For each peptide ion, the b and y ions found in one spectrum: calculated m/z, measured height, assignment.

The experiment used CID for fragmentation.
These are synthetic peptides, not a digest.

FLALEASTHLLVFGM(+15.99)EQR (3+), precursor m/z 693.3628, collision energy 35
261.1598 6 b2
290.1314 1 y4^2
303.1775 4 y2
318.6421 1 y5^2
332.1969 5 b3
392.1763 23 y6^2
432.2201 7 y3
441.7105 17 y7^2
445.2809 3 b4
485.7533 10 b9^2
498.2526 2 y8^2
542.2953 24 b10^2
554.7946 2 y9^2
574.3235 6 b5
579.2555 14 y4
598.8373 70 b11^2
623.3240 5 y10^2
636.2770 75 y5
645.3607 15 b6
648.3715 100 b12^2
717.3639 6 y12^2
721.9058 36 b13^2
732.3926 3 b7
750.4165 11 b14^2
752.8824 15 y13^2
783.3454 74 y6
817.4037 23 y14^2
823.9342 4 b15^2
833.4404 2 b8
873.9458 19 y15^2
882.4138 47 y7
888.4554 6 b16^2
909.4644 66 y16^2
952.4847 15 b17^2
966.0064 3 y17^2
970.4993 7 b9
995.4979 4 y8
1083.5834 21 b10
1108.5819 2 y9
1196.6674 24 b11
1245.6409 1 y10
1295.7358 17 b12
1442.8042 3 b13
1499.8257 1 b14

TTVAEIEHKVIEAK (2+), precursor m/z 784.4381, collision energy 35
302.1711 8 b3
347.1925 21 y3
373.2082 8 b4
441.2218 6 b8^2
460.2766 41 y4
477.2744 3 y8^2
502.2508 15 b5
505.2693 5 b9^2
533.8164 8 y9^2
554.8035 12 b10^2
559.3450 38 y5
598.3377 28 y10^2
611.3455 16 b11^2
615.3348 14 b6
633.8563 46 y11^2
675.8668 34 b12^2
683.3904 78 y12^2
687.4399 50 y6
711.3854 60 b13^2
733.9143 24 y13^2
744.3774 35 b7
824.4988 84 y7
881.4363 36 b8
953.5414 100 y8
1009.5313 41 b9
1066.6255 93 y9
1108.5997 37 b10
1195.6681 41 y10
1221.6837 80 b11
1266.7052 36 y11
1350.7263 75 b12
1365.7737 10 y12
1421.7634 17 b13
1466.8213 1 y13

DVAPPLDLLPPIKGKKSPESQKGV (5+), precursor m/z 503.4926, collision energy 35
152.1050 1 y3^2
175.1077 1 y2
215.1026 87 b2
216.1343 9 y4^2
286.1397 21 b3
303.2027 1 y3
320.5101 1 y9^3
324.1716 1 y6^2
363.2084 1 y10^3
372.6980 1 y7^2
382.2155 1 y11^3
383.1925 7 b4
416.2140 1 y8^2
424.9138 2 y12^3
431.2613 1 y4
462.6086 3 y13^3
480.2453 25 b5
480.2614 25 y9^2
494.9595 9 y14^3
518.2933 1 y5
527.3104 9 y15^3
544.3090 1 y10^2
565.0051 46 y16^3
572.8196 2 y11^2
590.6890 1 b17^3
593.3293 7 b6
623.0399 1 b18^3
647.3359 2 y6
666.0541 1 b19^3
678.7368 11 y19^3
685.4081 1 b13^2
693.4092 1 y13^2
695.0648 1 b20^3
708.3563 14 b7
711.0877 100 y20^3
713.9188 1 b14^2
741.9355 1 y14^2
743.4386 1 y21^3
744.3887 1 y7
780.4493 1 b22^3
790.4620 5 y15^2
799.4564 1 b23^3
800.1404 1 y23^3
821.4404 30 b8
831.4207 1 y8
903.5460 1 y17^2
934.5244 2 b9
961.0595 1 y18^2
1482.8639 1 y14

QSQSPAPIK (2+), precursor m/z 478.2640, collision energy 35
147.1128 6 y1
216.0979 6 b2
260.1969 3 y2
344.1565 5 b3
357.2496 66 y3
370.7187 5 y7^2
414.2347 56 y8^2
428.2867 7 y4
431.1885 6 b4
525.3395 100 y5
528.2413 1 b5
599.2784 9 b6
612.3715 42 y6
696.3311 1 b7
740.4301 11 y7
809.4152 9 b8
827.4622 3 y8

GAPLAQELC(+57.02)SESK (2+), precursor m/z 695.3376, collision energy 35
226.1186 1 b3
234.1448 2 y2
339.2027 2 b4
362.1707 1 y6^2
363.1874 1 y3
410.2398 8 b5
450.2195 7 y4
490.7213 1 y8^2
538.2984 3 b6
582.7819 1 y10^2
610.2501 9 y5
631.3083 100 y11^2
666.8268 1 y12^2
667.3409 5 b7
723.3342 6 y6
780.4250 7 b8
852.3768 8 y7
940.4557 6 b9
980.4354 12 y8
1027.4877 2 b10
1051.4724 8 y9
1156.5303 4 b11
1164.5565 1 y10
1243.5624 2 b12
1261.6093 1 y11

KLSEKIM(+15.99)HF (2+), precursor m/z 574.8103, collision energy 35
166.0863 1 y1
242.1863 10 b2
282.1360 1 y4^2
303.1452 23 y2
329.2183 3 b3
346.1834 1 y5^2
350.2236 1 b6^2
450.1806 15 y3
454.2207 11 y7^2
458.2609 7 b4
492.2708 100 b8^2
510.7628 58 y8^2
563.2646 13 y4
586.3559 8 b5
691.3596 15 y5
699.4399 10 b6
820.4022 8 y6
846.4753 17 b7
907.4342 50 y7
983.5342 3 b8
1020.5182 26 y8

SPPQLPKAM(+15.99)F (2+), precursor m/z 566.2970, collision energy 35
166.0863 1 y1
185.0921 7 b2
282.1448 1 b3
305.1569 1 y5^2
313.1216 2 y2
361.6989 1 y6^2
384.1588 2 y3
410.2034 7 b4
410.2398 7 b8^2
425.7282 1 y7^2
474.2546 100 y8^2
483.7575 14 b9^2
512.2537 2 y4
523.2875 56 b5
609.3065 39 y5
620.3402 1 b6
722.3906 13 y6
748.4352 2 b7
819.4723 2 b8
850.4492 5 y7
947.5019 48 y8
966.5077 2 b9
1044.5547 1 y9

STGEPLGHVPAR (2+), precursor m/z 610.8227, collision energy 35
175.1190 2 y1
189.0870 3 b2
246.1084 3 b3
246.1561 3 y2
318.6824 4 y6^2
343.2088 63 y3
375.1510 13 b4
375.2245 13 y7^2
390.1878 1 b8^2
423.7509 80 y8^2
442.2773 24 y4
472.2038 3 b5
488.2484 3 b10^2
488.2722 3 y9^2
516.7829 33 y10^2
523.7669 2 b11^2
567.3067 9 y11^2
579.3362 16 y5
585.2878 6 b6
636.3576 32 y6
642.3093 3 b7
749.4417 7 y7
779.3682 14 b8
846.4944 100 y8
878.4366 43 b9
975.4894 3 b10
975.5370 3 y9
1032.5585 7 y10
1046.5265 3 b11

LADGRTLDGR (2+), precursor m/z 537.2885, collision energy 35
175.1190 1 y1
185.1284 1 b2
232.1404 69 y2
281.1532 1 y5^2
300.1554 1 b3
347.1674 1 y3
357.1768 1 b4
359.2037 1 y6^2
364.2085 1 b7^2
387.7145 42 y7^2
445.2279 4 y8^2
460.2514 1 y4
480.7465 1 y9^2
513.2780 3 b5
561.2991 4 y5
614.3256 1 b6
717.4002 1 y6
727.4097 1 b7
774.4217 1 y7
842.4366 100 b8
889.4486 1 y8
899.4581 2 b9

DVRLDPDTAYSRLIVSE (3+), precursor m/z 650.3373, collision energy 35
186.1055 1 b3^2
215.1026 1 b2
235.0925 8 y2
300.1610 1 b5^2
334.1609 11 y3
348.6874 1 b6^2
371.2037 1 b3
402.2347 1 y7^2
406.2009 1 b7^2
447.2449 2 y4
456.7247 1 b8^2
483.7664 1 y8^2
484.2878 1 b4
492.2433 1 b9^2
519.2849 1 y9^2
560.3290 1 y5
573.7749 2 b10^2
599.3148 1 b5
617.2910 1 b11^2
675.8486 1 y12^2
695.3415 2 b12^2
696.3675 1 b6
716.4301 1 y6
733.3621 1 y13^2
751.8835 10 b13^2
789.9041 1 y14^2
803.4622 1 y7
808.4255 100 b14^2
811.3945 1 b7
857.9598 82 b15^2
867.9547 1 y15^2
901.4758 12 b16^2
912.4421 1 b8
917.4889 1 y16^2
966.5255 1 y8
983.4792 1 b9
1037.5626 1 y9
1138.6102 1 y10
1146.5426 1 b10
1253.6372 1 y11
1350.6899 1 y12